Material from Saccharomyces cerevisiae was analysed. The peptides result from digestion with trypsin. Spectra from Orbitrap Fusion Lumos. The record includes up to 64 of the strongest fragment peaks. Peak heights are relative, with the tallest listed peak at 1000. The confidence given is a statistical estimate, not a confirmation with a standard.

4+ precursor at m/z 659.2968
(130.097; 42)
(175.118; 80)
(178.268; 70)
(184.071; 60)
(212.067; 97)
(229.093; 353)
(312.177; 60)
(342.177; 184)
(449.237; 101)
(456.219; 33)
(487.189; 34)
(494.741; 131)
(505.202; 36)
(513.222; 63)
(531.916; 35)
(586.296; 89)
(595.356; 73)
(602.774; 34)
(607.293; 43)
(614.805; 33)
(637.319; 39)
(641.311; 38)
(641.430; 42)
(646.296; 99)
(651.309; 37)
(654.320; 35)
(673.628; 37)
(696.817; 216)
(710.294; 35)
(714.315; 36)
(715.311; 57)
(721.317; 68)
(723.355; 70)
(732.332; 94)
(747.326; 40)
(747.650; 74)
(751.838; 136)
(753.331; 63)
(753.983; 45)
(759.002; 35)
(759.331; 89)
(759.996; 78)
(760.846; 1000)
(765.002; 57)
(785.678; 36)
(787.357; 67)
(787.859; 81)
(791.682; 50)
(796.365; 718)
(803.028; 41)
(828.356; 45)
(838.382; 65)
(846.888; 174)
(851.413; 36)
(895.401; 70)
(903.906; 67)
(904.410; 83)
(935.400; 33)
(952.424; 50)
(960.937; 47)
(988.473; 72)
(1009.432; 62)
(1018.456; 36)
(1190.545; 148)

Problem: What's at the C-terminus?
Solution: Arginine, symbol R.

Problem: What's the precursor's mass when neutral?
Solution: Multiplying (m/z − 1.00728) by 4 gives a neutral mass of 2633.158 Da.

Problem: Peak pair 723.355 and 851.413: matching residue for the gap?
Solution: The residue mass of glutamine (Q) is 128.059, which matches the gap of 128.058.

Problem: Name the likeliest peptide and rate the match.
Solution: NNLNGSNNNTAGATSTDHQHHHHR (99%)

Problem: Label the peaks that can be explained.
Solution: 175.118 [y1], 312.177 [y2], 449.237 [y3], 586.296 [y4], 723.355 [y5], 851.413 [y6], 988.473 [y7], 494.741 [y7(2+)], 602.774 [y9(2+)], 646.296 [y10(2+)], 696.817 [y11(2+)], 732.332 [y12(2+)], 760.846 [y13(2+)], 796.365 [y14(2+)], 846.888 [y15(2+)], 903.906 [y16(2+)], 960.937 [y17(2+)], 765.002 [y21(3+)], 229.093 [b2], 342.177 [b3], 456.219 [b4], 714.315 [b7], 828.356 [b8], 751.838 [y13-H2O(2+)], 787.357 [y14-H2O(2+)], 787.859 [y14-NH3(2+)], 838.382 [y15-NH3(2+)], 895.401 [y16-NH3(2+)], 952.424 [y17-NH3(2+)], 1009.432 [y18-NH3(2+)], 212.067 [b2-NH3], 904.410 [y16(2+) M+1]

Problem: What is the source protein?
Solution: Zinc-responsive transcriptional regulator ZAP1 (ZAP1, P47043), residues 442 to 465.

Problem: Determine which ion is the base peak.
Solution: m/z 760.846, ion y13(2+), the last 13 residues (GATSTDHQHHHHR), charge 2+.

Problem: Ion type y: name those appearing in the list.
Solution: y1, y2, y3, y4, y5, y6, y7, y9, y10, y11, y12, y13, y14, y15, y16, y17 and y21.

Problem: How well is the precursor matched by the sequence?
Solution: m/z calculated: 659.2967. Resulting error: +0.2 ppm.